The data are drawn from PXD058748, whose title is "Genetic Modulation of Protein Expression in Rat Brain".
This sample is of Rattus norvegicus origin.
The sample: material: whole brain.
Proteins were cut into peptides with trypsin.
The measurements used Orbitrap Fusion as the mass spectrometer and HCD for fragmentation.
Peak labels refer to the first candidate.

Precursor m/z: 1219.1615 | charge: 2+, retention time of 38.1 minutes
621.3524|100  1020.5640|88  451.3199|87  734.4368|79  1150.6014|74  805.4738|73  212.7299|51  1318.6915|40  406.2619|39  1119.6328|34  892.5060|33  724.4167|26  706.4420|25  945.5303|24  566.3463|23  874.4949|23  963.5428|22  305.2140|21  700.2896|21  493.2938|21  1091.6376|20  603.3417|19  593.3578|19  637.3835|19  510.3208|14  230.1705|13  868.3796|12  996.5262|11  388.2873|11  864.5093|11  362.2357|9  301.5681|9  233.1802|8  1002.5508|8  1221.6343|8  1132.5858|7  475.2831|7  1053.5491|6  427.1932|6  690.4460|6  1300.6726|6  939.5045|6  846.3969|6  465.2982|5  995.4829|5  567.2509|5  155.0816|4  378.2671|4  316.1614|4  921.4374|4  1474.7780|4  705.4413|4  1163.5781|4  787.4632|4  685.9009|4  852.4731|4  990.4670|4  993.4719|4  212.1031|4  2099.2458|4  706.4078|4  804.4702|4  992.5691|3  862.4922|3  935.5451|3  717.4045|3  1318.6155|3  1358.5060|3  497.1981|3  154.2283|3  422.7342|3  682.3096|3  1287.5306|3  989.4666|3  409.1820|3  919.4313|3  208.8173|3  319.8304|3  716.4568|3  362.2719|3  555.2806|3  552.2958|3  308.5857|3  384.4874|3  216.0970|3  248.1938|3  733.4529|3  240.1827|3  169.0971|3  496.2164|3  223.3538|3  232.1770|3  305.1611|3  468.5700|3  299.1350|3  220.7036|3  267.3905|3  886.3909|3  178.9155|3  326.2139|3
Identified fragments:
- b3, 621.3524
- b8, 1020.5640
- y1, 451.3199
- b4, 734.4368
- y9, 1150.6014
- b5, 805.4738
- y11, 1318.6915
- b1, 406.2619
- b9, 1119.6328
- b6, 892.5060
- y4, 724.4167
- a4, 706.4420
- b7-H2O, 945.5303
- y2, 566.3463
- b6-H2O, 874.4949
- b7, 963.5428
- tag ion, 305.2140
- b2, 493.2938
- a9, 1091.6376
- b3-H2O, 603.3417
- a3, 593.3578
- y3, 637.3835
- y7, 996.5262
- a6, 864.5093
- b8-H2O, 1002.5508
- y10, 1221.6343
- y9-H2O, 1132.5858
- b2-H2O, 475.2831
- y8, 1053.5491
- int. PGGSQ, 427.1932
- y11-H2O, 1300.6726
- y6, 939.5045
- a2, 465.2982
- int. PG, 155.0816
- a1, 378.2671
- y13, 1474.7780
- b5-H2O, 787.4632
- y5, 852.4731
- int. PGG, 212.1031
- y4-H2O, 706.4078
- a8, 992.5691
- a7, 935.5451
- b4-NH3, 717.4045
- int. SQ, 216.0970
- int. PA, 169.0971
- int. PGGS, 299.1350
Hits:
- [TMTpro]-TSQIASAGVPAPGGSQSADK[TMTpro], probability 99%
Modifications: a TMTpro tag on the N-terminus and a TMTpro tag on K20
Chemical formula: C91[13C]14H175N25[15N]4O36
Calculated mass: 2436.3106 Da
Taxon: Rattus norvegicus